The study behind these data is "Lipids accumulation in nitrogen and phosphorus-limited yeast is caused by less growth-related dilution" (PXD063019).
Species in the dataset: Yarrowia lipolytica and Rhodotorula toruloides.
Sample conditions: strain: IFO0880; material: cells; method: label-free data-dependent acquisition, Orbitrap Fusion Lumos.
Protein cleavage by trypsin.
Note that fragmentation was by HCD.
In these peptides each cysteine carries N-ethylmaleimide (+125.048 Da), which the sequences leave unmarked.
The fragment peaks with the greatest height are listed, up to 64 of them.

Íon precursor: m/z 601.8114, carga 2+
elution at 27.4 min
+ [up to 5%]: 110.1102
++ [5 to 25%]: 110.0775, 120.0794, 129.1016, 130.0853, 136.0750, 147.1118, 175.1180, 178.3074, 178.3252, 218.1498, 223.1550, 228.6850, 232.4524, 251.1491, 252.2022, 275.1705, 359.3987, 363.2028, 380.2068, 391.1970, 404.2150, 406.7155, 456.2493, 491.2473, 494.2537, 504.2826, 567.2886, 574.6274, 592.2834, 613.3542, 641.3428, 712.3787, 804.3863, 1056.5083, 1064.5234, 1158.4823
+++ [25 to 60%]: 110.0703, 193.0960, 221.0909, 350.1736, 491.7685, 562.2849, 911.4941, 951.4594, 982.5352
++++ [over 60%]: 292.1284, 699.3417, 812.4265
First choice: GYAVLHASEGAK
Chance of being right: 0.99
Other candidates: none
Mods: none
Molecular formula: C53H83N15O17
Explained intensity: 81%
Backbone bonds with an ion: 10 of 11
Species: Rhodotorula toruloides
Order not shown by the fragments: G1-Y2
Assigned peaks: 110.0703 is H immonium | 129.1016 is y1-H2O | 130.0853 is y1-NH3 | 136.0750 is Y immonium | 147.1118 is y1 | 193.0960 is a2 | 218.1498 is y2 | 221.0909 is b2 | 223.1550 is internal LH-CO | 251.1491 is internal LH | 275.1705 is y3 | 292.1284 is b3 | 350.1736 is y7^2 | 363.2028 is a4 | 391.1970 is b4 | 404.2150 is y4 | 406.7155 is y8^2 | 456.2493 is y9^2 | 491.2473 is y5 | 491.7685 is y10^2 | 504.2826 is b5 | 562.2849 is y6 | 641.3428 is b6 | 699.3417 is y7 | 712.3787 is b7 | 812.4265 is y8 | 911.4941 is y9 | 982.5352 is y10 | 1056.5083 is b11